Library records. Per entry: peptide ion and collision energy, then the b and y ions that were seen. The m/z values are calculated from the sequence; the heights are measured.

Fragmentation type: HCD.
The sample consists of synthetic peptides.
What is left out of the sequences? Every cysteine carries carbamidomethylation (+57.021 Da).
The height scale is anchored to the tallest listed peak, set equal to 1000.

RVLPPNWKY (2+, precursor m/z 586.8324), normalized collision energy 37
182.081 = 190 "y1"
233.660 = 70 "b4++"
256.177 = 90 "b2"
310.176 = 200 "y2"
369.261 = 640 "b3"
466.314 = 70 "b4"
496.255 = 20 "y3"
563.366 = 20 "b5"
677.409 = 1000 "b6"
804.404 = 70 "y6"
863.489 = 170 "b7"
991.584 = 20 "b8"

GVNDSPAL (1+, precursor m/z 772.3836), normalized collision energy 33
157.097 = 90 "b2"
203.139 = 80 "y2"
271.140 = 70 "b3"
300.192 = 1000 "y3"
386.167 = 50 "b4"
387.224 = 140 "y4"
473.199 = 140 "b5"
570.252 = 20 "b6"
641.289 = 20 "b7"

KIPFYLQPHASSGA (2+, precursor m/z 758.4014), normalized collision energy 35
147.076 = 42 "y2"
234.108 = 69 "y3"
242.186 = 125 "b2"
321.140 = 14 "y4"
392.178 = 56 "y5"
434.220 = 28 "y9++"
529.237 = 194 "y6"
626.289 = 1000 "y7"
637.812 = 97 "y12++"
754.348 = 69 "y8"
867.432 = 97 "y9"
1030.495 = 167 "y10"
1177.564 = 83 "y11"
1274.616 = 111 "y12"

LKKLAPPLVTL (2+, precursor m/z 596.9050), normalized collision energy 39
132.102 = 210 "y1"
233.150 = 1000 "y2"
242.186 = 120 "b2"
326.231 = 90 "b6++"
332.218 = 40 "y3"
370.281 = 40 "b3"
374.758 = 270 "b7++"
431.300 = 140 "b8++"
480.834 = 50 "b9++"
483.365 = 70 "b4"
531.358 = 30 "b10++"
542.355 = 50 "y5"
554.402 = 250 "b5"
639.408 = 350 "y6"
651.455 = 90 "b6"
748.508 = 90 "b7"
861.592 = 380 "b8"
951.624 = 20 "y9"
960.660 = 180 "b9"
1061.708 = 20 "b10"

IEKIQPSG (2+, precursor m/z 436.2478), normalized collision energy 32
163.071 = 270 "y2"
243.134 = 310 "b2"
260.124 = 1000 "y3"
306.689 = 20 "b5++"
371.229 = 250 "b3"
388.183 = 130 "y4"
398.732 = 20 "b7++"
484.313 = 200 "b4"
501.267 = 20 "y5"
612.372 = 280 "b5"
629.362 = 500 "y6"
758.404 = 550 "y7"

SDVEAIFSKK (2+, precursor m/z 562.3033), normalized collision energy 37
147.113 = 220 "y1"
203.066 = 1000 "b2"
275.208 = 380 "y2"
302.135 = 430 "b3"
347.218 = 10 "y6++"
362.240 = 650 "y3"
411.740 = 40 "y7++"
431.177 = 160 "b4"
502.214 = 150 "b5"
509.308 = 850 "y4"
518.787 = 30 "y9++"
615.298 = 20 "b6"
622.392 = 440 "y5"
693.429 = 980 "y6"
822.472 = 910 "y7"
921.540 = 250 "y8"
1036.567 = 40 "y9"

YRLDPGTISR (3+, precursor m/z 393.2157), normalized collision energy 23
175.119 = 40 "y1"
188.121 = 30 "y3++"
238.645 = 40 "y4++"
262.151 = 250 "y2"
274.645 = 170 "b4++"
315.682 = 100 "y6++"
320.172 = 40 "b2"
323.171 = 60 "b5++"
351.682 = 120 "b6++"
375.235 = 270 "y3"
433.256 = 30 "b3"
476.283 = 240 "y4"
502.264 = 10 "b9++"
533.304 = 130 "y5"
548.283 = 1000 "b4"
645.336 = 10 "b5"
702.357 = 180 "b6"
803.405 = 60 "b7"

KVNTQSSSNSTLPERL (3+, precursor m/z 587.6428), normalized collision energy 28
132.102 = 20 "y1"
228.171 = 10 "b2"
257.653 = 160 "y4++"
288.203 = 30 "y2"
314.195 = 30 "y5++"
342.214 = 20 "b3"
417.246 = 30 "y3"
514.298 = 1000 "y4"
517.249 = 70 "b10++"
571.320 = 40 "b5"
627.382 = 200 "y5"
658.352 = 30 "b6"
728.430 = 120 "y6"
745.384 = 50 "b7"
815.462 = 80 "y7"
832.416 = 50 "b8"
929.505 = 30 "y8"
946.459 = 40 "b9"
1033.491 = 10 "b10"
1134.539 = 30 "b11"

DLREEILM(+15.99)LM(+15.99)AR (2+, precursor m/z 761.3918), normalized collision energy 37
175.119 = 1000 "y1"
246.156 = 316 "y2"
385.219 = 316 "b3"
393.191 = 53 "y3"
435.240 = 53 "b7++"
506.276 = 105 "y4"
508.758 = 105 "b8++"
514.262 = 105 "b4"
643.305 = 421 "b5"
703.878 = 316 "y11++"
756.389 = 263 "b6"
869.473 = 368 "b7"
1016.508 = 158 "b8"
1129.592 = 53 "b9"

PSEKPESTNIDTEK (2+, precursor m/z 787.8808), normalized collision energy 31
147.113 = 91 "y1"
185.092 = 78 "b2"
276.155 = 52 "y2"
314.135 = 273 "b3"
377.203 = 117 "y3"
442.230 = 338 "b4"
492.230 = 156 "y4"
631.317 = 104 "y11++"
695.838 = 52 "y12++"
719.357 = 52 "y6"
739.354 = 78 "y13++"
820.405 = 65 "y7"
907.437 = 78 "y8"
1133.532 = 1000 "y10"